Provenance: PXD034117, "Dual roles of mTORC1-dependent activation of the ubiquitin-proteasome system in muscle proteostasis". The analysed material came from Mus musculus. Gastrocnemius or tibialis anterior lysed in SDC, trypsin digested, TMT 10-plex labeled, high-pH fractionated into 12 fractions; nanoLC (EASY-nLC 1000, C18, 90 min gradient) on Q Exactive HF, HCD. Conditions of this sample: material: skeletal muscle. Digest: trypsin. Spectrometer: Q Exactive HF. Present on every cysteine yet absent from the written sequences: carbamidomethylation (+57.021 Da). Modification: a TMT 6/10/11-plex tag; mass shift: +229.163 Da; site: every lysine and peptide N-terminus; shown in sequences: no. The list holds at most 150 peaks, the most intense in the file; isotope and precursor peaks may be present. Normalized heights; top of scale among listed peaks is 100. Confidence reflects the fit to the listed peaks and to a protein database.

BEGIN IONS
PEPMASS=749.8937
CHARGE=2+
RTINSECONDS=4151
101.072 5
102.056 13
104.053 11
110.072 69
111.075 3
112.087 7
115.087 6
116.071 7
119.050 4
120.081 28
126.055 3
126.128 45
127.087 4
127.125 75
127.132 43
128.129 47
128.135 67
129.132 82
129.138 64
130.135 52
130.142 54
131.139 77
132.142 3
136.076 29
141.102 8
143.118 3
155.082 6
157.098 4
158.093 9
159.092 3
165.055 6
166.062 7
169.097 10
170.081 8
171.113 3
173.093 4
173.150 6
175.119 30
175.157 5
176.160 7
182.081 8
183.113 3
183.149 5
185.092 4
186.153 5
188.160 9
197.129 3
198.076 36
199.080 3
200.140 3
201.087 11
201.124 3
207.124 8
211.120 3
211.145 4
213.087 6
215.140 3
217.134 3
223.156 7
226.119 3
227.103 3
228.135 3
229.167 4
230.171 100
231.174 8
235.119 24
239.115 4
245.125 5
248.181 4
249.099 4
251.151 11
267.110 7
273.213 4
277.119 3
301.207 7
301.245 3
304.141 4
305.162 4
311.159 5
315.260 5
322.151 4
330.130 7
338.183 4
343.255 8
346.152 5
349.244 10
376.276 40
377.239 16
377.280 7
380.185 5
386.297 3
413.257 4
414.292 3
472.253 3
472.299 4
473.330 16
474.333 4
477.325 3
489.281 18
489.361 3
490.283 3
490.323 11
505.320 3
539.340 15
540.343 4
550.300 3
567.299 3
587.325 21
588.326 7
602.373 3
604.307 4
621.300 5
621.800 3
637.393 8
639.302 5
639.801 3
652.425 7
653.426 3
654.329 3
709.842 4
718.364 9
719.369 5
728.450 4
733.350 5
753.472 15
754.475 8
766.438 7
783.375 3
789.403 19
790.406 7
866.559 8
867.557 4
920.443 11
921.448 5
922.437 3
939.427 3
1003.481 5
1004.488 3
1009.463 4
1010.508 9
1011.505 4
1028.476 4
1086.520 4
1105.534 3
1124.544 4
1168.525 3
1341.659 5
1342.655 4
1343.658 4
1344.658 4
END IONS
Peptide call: FLFEEDNLSR (very strong)
Mods: only the fixed ones
Formula: C65[13C]4H104N15[15N]O21
Precursor mass error: +4.1 ppm
Organism: Mus musculus
Residues the ladder does not order: L8-S9
Fragment assignments: 175.119: y1, 489.281: y4, 604.307: y5, 733.350: y6, 1009.463: y8, 377.239: b1, 490.323: b2, 637.393: b3, 766.438: b4, 1010.508: b6, 1124.544: b7, 158.093: y1-NH3, 245.125: y2-NH3, 472.253: y4-NH3, 349.244: a1, 102.056: imm(E), 112.087: imm(R-NH3), 120.081: imm(F), 230.171: tag ion, 126.128: reporter, 127.125: reporter, 127.132: reporter, 128.129: reporter, 128.135: reporter, 129.132: reporter, 129.138: reporter, 130.135: reporter, 130.142: reporter, 131.139: reporter, 132.142: reporter iso1, 231.174: tag ion iso1, 490.283: y4 iso1, 1011.505: b6 iso1